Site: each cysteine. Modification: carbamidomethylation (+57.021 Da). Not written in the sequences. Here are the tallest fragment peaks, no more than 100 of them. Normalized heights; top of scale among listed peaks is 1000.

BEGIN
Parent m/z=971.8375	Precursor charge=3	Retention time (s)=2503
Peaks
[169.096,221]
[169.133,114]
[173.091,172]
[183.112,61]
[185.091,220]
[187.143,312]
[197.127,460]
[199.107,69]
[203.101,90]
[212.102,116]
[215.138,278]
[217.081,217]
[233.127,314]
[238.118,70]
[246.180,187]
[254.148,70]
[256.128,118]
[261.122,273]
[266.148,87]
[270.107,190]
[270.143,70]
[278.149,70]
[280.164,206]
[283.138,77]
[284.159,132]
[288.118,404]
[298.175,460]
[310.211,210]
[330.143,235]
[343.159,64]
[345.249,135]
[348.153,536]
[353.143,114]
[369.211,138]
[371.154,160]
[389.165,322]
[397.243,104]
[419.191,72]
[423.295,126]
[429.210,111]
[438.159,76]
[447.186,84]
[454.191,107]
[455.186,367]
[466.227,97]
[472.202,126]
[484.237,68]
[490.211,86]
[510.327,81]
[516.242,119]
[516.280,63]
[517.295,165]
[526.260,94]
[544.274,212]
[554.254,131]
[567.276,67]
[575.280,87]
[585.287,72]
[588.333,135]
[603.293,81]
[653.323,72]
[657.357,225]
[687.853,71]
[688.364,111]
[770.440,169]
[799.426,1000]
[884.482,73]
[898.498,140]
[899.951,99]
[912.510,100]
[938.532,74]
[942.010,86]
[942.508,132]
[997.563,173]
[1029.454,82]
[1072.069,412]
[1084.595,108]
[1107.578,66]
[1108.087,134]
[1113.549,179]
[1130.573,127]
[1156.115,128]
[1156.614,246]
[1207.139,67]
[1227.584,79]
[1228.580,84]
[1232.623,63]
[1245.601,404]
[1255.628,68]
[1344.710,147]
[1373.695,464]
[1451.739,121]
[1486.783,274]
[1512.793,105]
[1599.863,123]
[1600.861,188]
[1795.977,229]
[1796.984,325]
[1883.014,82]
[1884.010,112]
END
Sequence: ITTADTPAPYSPVLLKDW(diox)LPNAGDVVK, 90%
Mods: dioxidation on W18 | Calculated mass: 2912.5171 Da | Mass error: -9.1 ppm | Matched intensity: 70% | Bond coverage: 17 of 26
Identified fragments: 799.43 (y8), 348.15 (PYS internal), 1373.70 (y12), 298.18 (b3-H2O), 197.13 (b2-H2O), 1072.07 (y19²⁺), 288.12 (TAD internal), 1245.60 (y11), 455.19 (PNAGD internal), 1796.98 (y16 isotope), 389.17 (TTAD internal), 187.14 (a2), 215.14 (b2), 1486.78 (y13), 1156.61 (y21²⁺ isotope), 330.14 (PYS-H2O internal), 1795.98 (y16), 657.36 (PYSPVL internal), 544.27 (PYSPV internal), 310.21 (PVL internal), 270.11 (TAD-H2O internal), 1600.86 (y14 isotope), 246.18 (y2), 1113.55 (y10-NH3), 517.30 (y5), 898.50 (y16²⁺), 369.21 (b4-H2O), 588.33 (y6), 345.25 (y3), 1108.09 (y20²⁺ isotope), 942.51 (y17²⁺ isotope), 284.16 (SPV internal), 554.25 (PNAGDV internal), 1156.12 (y21²⁺), 1130.57 (y10), 423.30 (PVLL internal), 1599.86 (y14), 516.24 (PAPYS internal), 1884.01 (y17 isotope), 429.21 (W(diox)LP internal), 397.24 (SPVL internal), 912.51 (y9), 575.28 (LKDW(diox) internal), 266.15 (PAP internal), 942.01 (y17²⁺), 1228.58 (y11-NH3), 447.19 (DW(diox)L internal), 1883.01 (y17), 603.29 (b6), 1227.58 (y11-H2O), 283.14 (PNA internal), 419.19 (APYS internal), 585.29 (b6-H2O), 270.14 (TPA internal), 1255.63 (y23-NH3²⁺), 484.24 (b5-H2O), 1107.58 (y20²⁺), 343.16 (AGDV internal)

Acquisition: Organism of origin: Flavobacterium johnsoniae UW101. Sample conditions: strain: UW101; material: soluble fraction; extract: SDS-PAGE gel bands, trypsin digest. The protease used was trypsin. Measured on Orbitrap Fusion Lumos.